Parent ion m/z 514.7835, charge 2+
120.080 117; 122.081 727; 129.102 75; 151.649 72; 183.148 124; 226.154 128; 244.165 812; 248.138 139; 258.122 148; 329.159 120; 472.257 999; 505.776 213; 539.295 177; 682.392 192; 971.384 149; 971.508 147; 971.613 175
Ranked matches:
  QFAPIPMPK	90%
Molecular formula: C49H77N11O11S
Theoretical neutral mass: 1027.5525 Da
Precursor mass error: -0.0 ppm
Taxon: Spironucleus salmonicida
Peak assignments:
120.080 117 "immonium F"; 122.081 727 "?"; 129.102 75 "y1-H2O"; 151.649 72 "?"; 183.148 124 "?"; 226.154 128 "y2-H2O"; 244.165 812 "y2"; 248.138 139 "a2"; 258.122 148 "b2-H2O"; 329.159 120 "b3-H2O"; 472.257 999 "y4"; 505.776 213 "prec-H2O++"; 539.295 177 "b5-H2O"; 682.392 192 "y6"; 971.384 149 "?"; 971.508 147 "?"; 971.613 175 "?"

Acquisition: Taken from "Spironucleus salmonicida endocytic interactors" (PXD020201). Sample organism: Spironucleus salmonicida. Sample details: extract: native anti-HA co-immunoprecipitation eluate. Digestion of the proteins employed trypsin. MS/MS acquired on Orbitrap Fusion Lumos.